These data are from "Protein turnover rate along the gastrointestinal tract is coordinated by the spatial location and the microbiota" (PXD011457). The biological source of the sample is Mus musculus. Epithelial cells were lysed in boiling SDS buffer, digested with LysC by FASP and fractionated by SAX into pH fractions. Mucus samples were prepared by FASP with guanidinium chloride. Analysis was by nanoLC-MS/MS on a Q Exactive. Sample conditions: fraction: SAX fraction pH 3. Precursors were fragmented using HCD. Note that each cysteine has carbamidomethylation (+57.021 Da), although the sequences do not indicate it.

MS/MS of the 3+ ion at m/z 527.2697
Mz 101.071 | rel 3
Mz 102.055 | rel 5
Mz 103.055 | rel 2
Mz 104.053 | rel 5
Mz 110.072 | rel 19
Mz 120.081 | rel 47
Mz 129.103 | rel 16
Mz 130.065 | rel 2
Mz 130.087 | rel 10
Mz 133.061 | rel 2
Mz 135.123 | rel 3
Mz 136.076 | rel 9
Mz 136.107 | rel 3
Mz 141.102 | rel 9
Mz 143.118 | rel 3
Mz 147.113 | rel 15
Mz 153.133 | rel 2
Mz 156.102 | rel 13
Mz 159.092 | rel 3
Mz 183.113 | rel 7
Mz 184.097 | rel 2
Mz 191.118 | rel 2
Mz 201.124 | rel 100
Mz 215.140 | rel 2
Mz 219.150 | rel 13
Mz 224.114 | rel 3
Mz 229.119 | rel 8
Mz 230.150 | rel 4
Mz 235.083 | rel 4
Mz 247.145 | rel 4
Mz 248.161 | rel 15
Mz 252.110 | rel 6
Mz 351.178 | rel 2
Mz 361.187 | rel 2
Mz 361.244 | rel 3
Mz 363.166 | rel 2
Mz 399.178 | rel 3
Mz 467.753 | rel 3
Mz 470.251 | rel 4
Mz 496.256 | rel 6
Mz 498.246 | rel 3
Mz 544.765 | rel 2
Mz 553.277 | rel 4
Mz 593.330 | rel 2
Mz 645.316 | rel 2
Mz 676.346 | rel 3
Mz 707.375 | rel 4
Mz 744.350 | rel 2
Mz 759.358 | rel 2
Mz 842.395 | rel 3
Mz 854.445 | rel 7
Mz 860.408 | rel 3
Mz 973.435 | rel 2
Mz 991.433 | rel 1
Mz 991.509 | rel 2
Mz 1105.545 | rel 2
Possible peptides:
1) DIFVNHFNTMITK: 0.99
Mods: none | Formula: C72H110N18O20S | Calculated monoisotopic mass: 1578.7864 Da | Precursor mass error: +0.5 ppm | Backbone bonds with an ion: 10 of 12 | Protein match: Sterile alpha motif domain-containing protein 9-like (Samd9l, Q69Z37) | Location: 254-266 | Taxon: Mus musculus | Stretches of unproven order: D1-I2, F3-V4
Ion assignments:
Mz 101.071 | rel 3 | label unassigned
Mz 102.055 | rel 5 | label unassigned
Mz 103.055 | rel 2 | label unassigned
Mz 104.053 | rel 5 | label M immonium
Mz 110.072 | rel 19 | label H immonium
Mz 120.081 | rel 47 | label F immonium
Mz 129.103 | rel 16 | label y1-H2O
Mz 130.065 | rel 2 | label unassigned
Mz 130.087 | rel 10 | label y1-NH3
Mz 133.061 | rel 2 | label unassigned
Mz 135.123 | rel 3 | label unassigned
Mz 136.076 | rel 9 | label unassigned
Mz 136.107 | rel 3 | label unassigned
Mz 141.102 | rel 9 | label unassigned
Mz 143.118 | rel 3 | label unassigned
Mz 147.113 | rel 15 | label y1
Mz 153.133 | rel 2 | label unassigned
Mz 156.102 | rel 13 | label unassigned
Mz 159.092 | rel 3 | label unassigned
Mz 183.113 | rel 7 | label unassigned
Mz 184.097 | rel 2 | label unassigned
Mz 191.118 | rel 2 | label unassigned
Mz 201.124 | rel 100 | label a2
Mz 215.140 | rel 2 | label IT internal
Mz 219.150 | rel 13 | label FV-CO internal
Mz 224.114 | rel 3 | label NH-CO internal
Mz 229.119 | rel 8 | label b2
Mz 230.150 | rel 4 | label y2-H2O
Mz 235.083 | rel 4 | label unassigned
Mz 247.145 | rel 4 | label FV internal
Mz 248.161 | rel 15 | label y2
Mz 252.110 | rel 6 | label NH internal
Mz 351.178 | rel 2 | label VNH internal
Mz 361.187 | rel 2 | label FVN internal
Mz 361.244 | rel 3 | label y3
Mz 363.166 | rel 2 | label FNT internal
Mz 399.178 | rel 3 | label NHF internal
Mz 467.753 | rel 3 | label unassigned
Mz 470.251 | rel 4 | label unassigned
Mz 496.256 | rel 6 | label y8++
Mz 498.246 | rel 3 | label FVNH internal
Mz 544.765 | rel 2 | label b9++
Mz 553.277 | rel 4 | label y9++
Mz 593.330 | rel 2 | label y5
Mz 645.316 | rel 2 | label unassigned
Mz 676.346 | rel 3 | label y11++
Mz 707.375 | rel 4 | label y6
Mz 744.350 | rel 2 | label unassigned
Mz 759.358 | rel 2 | label unassigned
Mz 842.395 | rel 3 | label unassigned
Mz 854.445 | rel 7 | label y7
Mz 860.408 | rel 3 | label unassigned
Mz 973.435 | rel 2 | label unassigned
Mz 991.433 | rel 1 | label unassigned
Mz 991.509 | rel 2 | label y8
Mz 1105.545 | rel 2 | label y9